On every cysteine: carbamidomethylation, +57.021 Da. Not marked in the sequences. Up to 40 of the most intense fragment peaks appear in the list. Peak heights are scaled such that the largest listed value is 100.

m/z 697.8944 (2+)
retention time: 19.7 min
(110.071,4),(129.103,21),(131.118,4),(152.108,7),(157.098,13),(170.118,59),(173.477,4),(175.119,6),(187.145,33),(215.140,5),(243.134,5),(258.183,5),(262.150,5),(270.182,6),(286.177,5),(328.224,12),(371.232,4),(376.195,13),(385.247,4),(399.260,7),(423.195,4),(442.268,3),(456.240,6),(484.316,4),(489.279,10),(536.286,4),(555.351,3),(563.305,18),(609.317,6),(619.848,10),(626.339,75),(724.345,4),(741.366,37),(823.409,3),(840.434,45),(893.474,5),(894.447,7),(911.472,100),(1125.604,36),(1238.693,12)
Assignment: GVLK[hydroxyisobutyryl]AVDHINSR (90%)
Chemical formula: C60H103N19O19
Theoretical neutral mass: 1393.7678 Da
Cleavages seen: 10 of 11
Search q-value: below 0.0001
Neutral mass: 1393.774 Da
Residues whose order the peaks leave open: G1-V2
Ions assigned: 110.07 -> Imm-H | 129.10 -> a2 | 157.10 -> b2 | 175.12 -> y1 | 258.18 -> int. K[hydroxyisobutyryl]A-CO | 262.15 -> y2 | 270.18 -> b3 | 286.18 -> int. K[hydroxyisobutyryl]A | 328.22 -> int. LK[hydroxyisobutyryl] | 376.20 -> y3 | 385.25 -> int. K[hydroxyisobutyryl]AV | 399.26 -> int. LK[hydroxyisobutyryl]A | 456.24 -> y8^2+ | 484.32 -> b4 | 489.28 -> y4 | 555.35 -> b5 | 563.31 -> y9^2+ | 609.32 -> y5-NH3 | 619.85 -> y10^2+ | 626.34 -> y5 | 724.35 -> y6-NH3 | 741.37 -> y6 | 823.41 -> y7-NH3 | 840.43 -> y7 | 894.45 -> y8-NH3 | 911.47 -> y8 | 1125.60 -> y9 | 1238.69 -> y10

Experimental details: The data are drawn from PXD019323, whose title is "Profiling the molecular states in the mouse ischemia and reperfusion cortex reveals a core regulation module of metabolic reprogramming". The sample was sourced from Mus musculus. Digestion of the proteins employed trypsin. Instrument: Q Exactive Plus; fragmentation: HCD.